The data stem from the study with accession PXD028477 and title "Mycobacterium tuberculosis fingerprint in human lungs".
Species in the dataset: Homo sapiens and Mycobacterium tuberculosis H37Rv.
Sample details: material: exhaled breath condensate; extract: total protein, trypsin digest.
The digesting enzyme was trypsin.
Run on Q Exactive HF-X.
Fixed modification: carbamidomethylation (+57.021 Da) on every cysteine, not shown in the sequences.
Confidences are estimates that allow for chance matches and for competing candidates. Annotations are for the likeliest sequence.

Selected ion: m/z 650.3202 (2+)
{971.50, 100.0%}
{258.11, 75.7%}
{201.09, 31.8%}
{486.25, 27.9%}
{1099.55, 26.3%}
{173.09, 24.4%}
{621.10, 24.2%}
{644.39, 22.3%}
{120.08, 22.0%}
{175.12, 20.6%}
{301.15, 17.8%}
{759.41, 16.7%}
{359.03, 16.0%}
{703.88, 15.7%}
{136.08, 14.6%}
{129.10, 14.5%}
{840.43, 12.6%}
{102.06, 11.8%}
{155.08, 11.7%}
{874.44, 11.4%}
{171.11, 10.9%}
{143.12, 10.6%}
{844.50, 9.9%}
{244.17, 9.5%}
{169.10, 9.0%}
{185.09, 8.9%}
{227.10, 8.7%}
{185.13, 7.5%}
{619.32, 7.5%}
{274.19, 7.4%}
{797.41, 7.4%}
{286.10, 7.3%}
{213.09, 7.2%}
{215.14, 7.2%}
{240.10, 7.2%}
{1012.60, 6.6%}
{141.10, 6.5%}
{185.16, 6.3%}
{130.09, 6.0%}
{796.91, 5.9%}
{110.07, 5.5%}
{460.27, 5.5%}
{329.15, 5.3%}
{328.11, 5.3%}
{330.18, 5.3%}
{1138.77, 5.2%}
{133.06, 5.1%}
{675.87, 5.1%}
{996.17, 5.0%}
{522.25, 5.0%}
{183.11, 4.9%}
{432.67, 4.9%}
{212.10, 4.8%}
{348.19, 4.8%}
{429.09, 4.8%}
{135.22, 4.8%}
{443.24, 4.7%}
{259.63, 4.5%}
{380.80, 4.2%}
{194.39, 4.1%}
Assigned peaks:
| m/z | ion |
|---|---|
| 175.12 | y1 +R |
| 274.19 | y2 +V |
| 460.27 | y3 +W |
| 644.39 | y5 +AL |
| 759.41 | y6 +D |
| 874.44 | y7 +D |
| 971.50 | y8 +P |
| 486.25 | y8(2+) |
| 1099.55 | y10 +GA |
| 201.09 | b2 +AE |
| 258.11 | b3 +G |
| 329.15 | b4 +A |
| 443.24 | y3-NH3 |
| 240.10 | b3-H2O |
| 173.09 | a2 |
| 301.15 | a4 |
| 141.10 | int(AP-CO) |
| 169.10 | int(AP) |
| 185.09 | int(PD-CO) |
| 185.13 | int(AL) |
| 213.09 | int(PD) |
| 328.11 | int(PDD) |
| 102.06 | immonium E |
First choice: AEGAPDDALWVR
Confidence: almost certain, 99%
Next best: none
Elemental formula: C57H86N16O19 | Theoretical neutral mass: 1298.6255 Da | Explained intensity: 60% | Protein match: Long-chain-fatty-acid--AMP ligase FadD32 (fadD32, O53580) | Location: 462-473 | Protein's organism: Mycobacterium tuberculosis | Precursor neutral mass: 1298.626 Da